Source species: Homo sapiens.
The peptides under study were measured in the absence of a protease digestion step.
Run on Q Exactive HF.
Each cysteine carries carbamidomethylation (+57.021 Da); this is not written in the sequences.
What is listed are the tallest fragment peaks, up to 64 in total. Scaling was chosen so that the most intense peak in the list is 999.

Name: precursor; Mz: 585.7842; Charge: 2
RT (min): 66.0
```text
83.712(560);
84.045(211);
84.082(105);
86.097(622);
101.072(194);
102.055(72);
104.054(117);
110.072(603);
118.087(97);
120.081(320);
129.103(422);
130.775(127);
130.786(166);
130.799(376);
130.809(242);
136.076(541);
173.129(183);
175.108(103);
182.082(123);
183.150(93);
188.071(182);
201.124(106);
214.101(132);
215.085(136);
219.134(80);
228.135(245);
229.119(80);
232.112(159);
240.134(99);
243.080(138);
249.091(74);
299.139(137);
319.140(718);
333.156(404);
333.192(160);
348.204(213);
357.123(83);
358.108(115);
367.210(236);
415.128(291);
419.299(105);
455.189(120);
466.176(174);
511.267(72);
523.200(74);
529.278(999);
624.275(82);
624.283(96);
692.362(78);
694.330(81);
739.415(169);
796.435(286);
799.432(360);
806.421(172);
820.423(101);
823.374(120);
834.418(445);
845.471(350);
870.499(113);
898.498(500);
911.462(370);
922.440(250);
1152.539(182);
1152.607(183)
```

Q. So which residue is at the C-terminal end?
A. Tyrosine, i.e. Y.

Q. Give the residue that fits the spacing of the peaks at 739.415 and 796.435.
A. The two peaks differ by 57.020; this matches glycine (G), residue mass 57.021.

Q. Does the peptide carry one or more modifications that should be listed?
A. No, nothing to report.

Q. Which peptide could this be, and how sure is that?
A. QMDGPLPLHY
Match confidence: 99%

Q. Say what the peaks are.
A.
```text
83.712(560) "?";
84.045(211) "imm Q-NH3";
84.082(105) "?";
86.097(622) "imm L/I";
101.072(194) "a1";
102.055(72) "?";
104.054(117) "imm M";
110.072(603) "imm H";
118.087(97) "?";
120.081(320) "?";
129.103(422) "?";
130.775(127) "?";
130.786(166) "?";
130.799(376) "?";
130.809(242) "?";
136.076(541) "imm Y";
173.129(183) "?";
175.108(103) "?";
182.082(123) "y1";
183.150(93) "?";
188.071(182) "?";
201.124(106) "?";
214.101(132) "?";
215.085(136) "?";
219.134(80) "?";
228.135(245) "?";
229.119(80) "?";
232.112(159) "a2";
240.134(99) "?";
243.080(138) "b2-NH3";
249.091(74) "?";
299.139(137) "?";
319.140(718) "y2";
333.156(404) "?";
333.192(160) "?";
348.204(213) "int(PLH)";
357.123(83) "b3-H2O";
358.108(115) "b3-NH3";
367.210(236) "?";
415.128(291) "b4-NH3";
419.299(105) "?";
455.189(120) "?";
466.176(174) "?";
511.267(72) "y4-H2O";
523.200(74) "?";
529.278(999) "y4";
624.275(82) "?";
624.283(96) "b6-H2O";
692.362(78) "?";
694.330(81) "?";
739.415(169) "y6";
796.435(286) "y7";
799.432(360) "?";
806.421(172) "?";
820.423(101) "?";
823.374(120) "?";
834.418(445) "b8-H2O";
845.471(350) "?";
870.499(113) "?";
898.498(500) "?";
911.462(370) "y8";
922.440(250) "?";
1152.539(182) "?";
1152.607(183) "?"
```

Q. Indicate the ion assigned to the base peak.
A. The peak at m/z 529.278 is y4: the last 4 residues (PLHY), charge 1+.

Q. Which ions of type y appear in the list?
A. y1, y2, y4, y6, y7 and y8.